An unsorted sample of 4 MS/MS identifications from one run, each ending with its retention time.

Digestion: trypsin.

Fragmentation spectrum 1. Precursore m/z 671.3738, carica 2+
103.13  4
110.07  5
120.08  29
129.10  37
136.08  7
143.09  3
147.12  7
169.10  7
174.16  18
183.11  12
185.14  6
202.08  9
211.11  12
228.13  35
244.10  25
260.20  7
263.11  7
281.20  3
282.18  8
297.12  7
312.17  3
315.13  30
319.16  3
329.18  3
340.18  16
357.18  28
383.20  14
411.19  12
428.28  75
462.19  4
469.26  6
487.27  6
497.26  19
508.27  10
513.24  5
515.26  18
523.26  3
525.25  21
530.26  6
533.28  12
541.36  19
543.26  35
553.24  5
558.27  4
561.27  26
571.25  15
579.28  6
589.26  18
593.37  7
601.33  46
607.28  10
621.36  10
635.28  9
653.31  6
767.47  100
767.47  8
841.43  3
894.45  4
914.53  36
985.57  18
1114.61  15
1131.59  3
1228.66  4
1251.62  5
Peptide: INEAFPELPALK 99%
What each peak is:
103.13  4 unknown
110.07  5 unknown
120.08  29 imm F
129.10  37 y1-H2O
136.08  7 unknown
143.09  3 unknown
147.12  7 unknown
169.10  7 unknown
174.16  18 unknown
183.11  12 unknown
185.14  6 unknown
202.08  9 unknown
211.11  12 unknown
228.13  35 b2
244.10  25 unknown
260.20  7 y2
263.11  7 unknown
281.20  3 unknown
282.18  8 internal LPA
297.12  7 internal NEA-H2O
312.17  3 unknown
315.13  30 internal NEA
319.16  3 unknown
329.18  3 a3
340.18  16 unknown
357.18  28 b3
383.20  14 unknown
411.19  12 b4-NH3
428.28  75 unknown
462.19  4 unknown
469.26  6 unknown
487.27  6 unknown
497.26  19 unknown
508.27  10 internal PELPA
513.24  5 unknown
515.26  18 unknown
523.26  3 unknown
525.25  21 unknown
530.26  6 unknown
533.28  12 unknown
541.36  19 unknown
543.26  35 unknown
553.24  5 unknown
558.27  4 unknown
561.27  26 unknown
571.25  15 unknown
579.28  6 unknown
589.26  18 unknown
593.37  7 unknown
601.33  46 unknown
607.28  10 unknown
621.36  10 internal PELPAL
635.28  9 unknown
653.31  6 unknown
767.47  100 y7
767.47  8 unknown
841.43  3 unknown
894.45  4 unknown
914.53  36 y8
985.57  18 y9
1114.61  15 y10
1131.59  3 unknown
1228.66  4 y11
1251.62  5 unknown
Retention time: 50.8 min

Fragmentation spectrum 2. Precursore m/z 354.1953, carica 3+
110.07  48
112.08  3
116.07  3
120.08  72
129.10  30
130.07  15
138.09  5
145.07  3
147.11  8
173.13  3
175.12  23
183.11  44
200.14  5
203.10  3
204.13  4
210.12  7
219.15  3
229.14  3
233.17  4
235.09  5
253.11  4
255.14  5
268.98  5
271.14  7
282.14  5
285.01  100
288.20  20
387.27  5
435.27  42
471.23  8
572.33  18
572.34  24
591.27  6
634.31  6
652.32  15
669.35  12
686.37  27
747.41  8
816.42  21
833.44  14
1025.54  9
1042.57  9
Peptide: QVFNHFIR 99%
What each peak is:
110.07  48 imm H
112.08  3 unknown
116.07  3 unknown
120.08  72 imm F
129.10  30 unknown
130.07  15 unknown
138.09  5 unknown
145.07  3 unknown
147.11  8 unknown
173.13  3 unknown
175.12  23 y1
183.11  44 unknown
200.14  5 a2
203.10  3 unknown
204.13  4 unknown
210.12  7 b2-H2O
219.15  3 unknown
229.14  3 unknown
233.17  4 unknown
235.09  5 unknown
253.11  4 unknown
255.14  5 unknown
268.98  5 unknown
271.14  7 unknown
282.14  5 unknown
285.01  100 unknown
288.20  20 y2
387.27  5 unknown
435.27  42 y3
471.23  8 b4-H2O
572.33  18 y4
572.34  24 unknown
591.27  6 unknown
634.31  6 unknown
652.32  15 unknown
669.35  12 y5-NH3
686.37  27 y5
747.41  8 unknown
816.42  21 y6-NH3
833.44  14 y6
1025.54  9 unknown
1042.57  9 unknown
Retention time: 15.3 min

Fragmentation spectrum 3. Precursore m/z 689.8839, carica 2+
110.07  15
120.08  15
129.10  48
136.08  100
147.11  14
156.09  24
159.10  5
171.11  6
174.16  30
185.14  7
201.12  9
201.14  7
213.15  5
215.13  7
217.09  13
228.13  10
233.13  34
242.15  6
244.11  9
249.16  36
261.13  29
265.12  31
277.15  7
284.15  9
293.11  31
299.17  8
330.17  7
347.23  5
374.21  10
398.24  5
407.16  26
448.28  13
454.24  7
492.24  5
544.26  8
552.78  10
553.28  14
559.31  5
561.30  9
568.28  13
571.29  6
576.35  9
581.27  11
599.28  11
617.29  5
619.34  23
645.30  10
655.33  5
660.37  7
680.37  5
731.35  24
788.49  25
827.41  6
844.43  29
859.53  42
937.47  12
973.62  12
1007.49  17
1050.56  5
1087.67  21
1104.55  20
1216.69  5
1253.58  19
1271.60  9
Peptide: YENLAVLQTLSK 99%
What each peak is:
110.07  15 unknown
120.08  15 unknown
129.10  48 unknown
136.08  100 imm Y
147.11  14 unknown
156.09  24 unknown
159.10  5 unknown
171.11  6 unknown
174.16  30 unknown
185.14  7 unknown
201.12  9 unknown
201.14  7 unknown
213.15  5 unknown
215.13  7 unknown
217.09  13 unknown
228.13  10 unknown
233.13  34 unknown
242.15  6 unknown
244.11  9 unknown
249.16  36 unknown
261.13  29 unknown
265.12  31 a2
277.15  7 unknown
284.15  9 unknown
293.11  31 b2
299.17  8 internal NLA
330.17  7 unknown
347.23  5 y3
374.21  10 unknown
398.24  5 internal NLAV
407.16  26 b3
448.28  13 y4
454.24  7 unknown
492.24  5 unknown
544.26  8 unknown
552.78  10 unknown
553.28  14 unknown
559.31  5 y5-NH3
561.30  9 unknown
568.28  13 unknown
571.29  6 unknown
576.35  9 unknown
581.27  11 unknown
599.28  11 unknown
617.29  5 unknown
619.34  23 unknown
645.30  10 unknown
655.33  5 unknown
660.37  7 unknown
680.37  5 unknown
731.35  24 unknown
788.49  25 y7
827.41  6 unknown
844.43  29 unknown
859.53  42 y8
937.47  12 unknown
973.62  12 unknown
1007.49  17 unknown
1050.56  5 unknown
1087.67  21 unknown
1104.55  20 unknown
1216.69  5 unknown
1253.58  19 unknown
1271.60  9 unknown
Retention time: 45.3 min

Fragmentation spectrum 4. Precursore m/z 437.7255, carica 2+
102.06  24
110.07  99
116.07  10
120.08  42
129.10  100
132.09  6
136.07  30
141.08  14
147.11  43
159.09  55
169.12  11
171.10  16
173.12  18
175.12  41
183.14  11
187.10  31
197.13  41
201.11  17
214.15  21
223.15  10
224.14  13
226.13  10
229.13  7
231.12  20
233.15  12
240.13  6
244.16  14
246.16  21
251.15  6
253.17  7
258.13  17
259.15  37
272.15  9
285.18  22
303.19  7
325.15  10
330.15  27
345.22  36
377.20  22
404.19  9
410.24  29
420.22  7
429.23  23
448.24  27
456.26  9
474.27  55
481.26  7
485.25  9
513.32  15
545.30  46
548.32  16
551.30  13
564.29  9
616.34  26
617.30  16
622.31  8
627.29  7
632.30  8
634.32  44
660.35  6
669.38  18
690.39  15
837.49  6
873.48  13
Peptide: [-17.0265]-QAFAEVAR 99%
What each peak is:
102.06  24 imm E
110.07  99 unknown
116.07  10 unknown
120.08  42 imm F
129.10  100 unknown
132.09  6 unknown
136.07  30 unknown
141.08  14 unknown
147.11  43 unknown
159.09  55 unknown
169.12  11 unknown
171.10  16 unknown
173.12  18 unknown
175.12  41 y1
183.14  11 unknown
187.10  31 unknown
197.13  41 unknown
201.11  17 unknown
214.15  21 unknown
223.15  10 unknown
224.14  13 unknown
226.13  10 unknown
229.13  7 unknown
231.12  20 unknown
233.15  12 unknown
240.13  6 unknown
244.16  14 unknown
246.16  21 y2
251.15  6 unknown
253.17  7 unknown
258.13  17 unknown
259.15  37 unknown
272.15  9 unknown
285.18  22 unknown
303.19  7 unknown
325.15  10 unknown
330.15  27 b3
345.22  36 y3
377.20  22 unknown
404.19  9 unknown
410.24  29 unknown
420.22  7 unknown
429.23  23 unknown
448.24  27 unknown
456.26  9 y4-H2O
474.27  55 y4
481.26  7 unknown
485.25  9 unknown
513.32  15 unknown
545.30  46 y5
548.32  16 unknown
551.30  13 unknown
564.29  9 unknown
616.34  26 unknown
617.30  16 unknown
622.31  8 unknown
627.29  7 unknown
632.30  8 unknown
634.32  44 unknown
660.35  6 unknown
669.38  18 unknown
690.39  15 unknown
837.49  6 unknown
873.48  13 unknown
Retention time: 9.1 min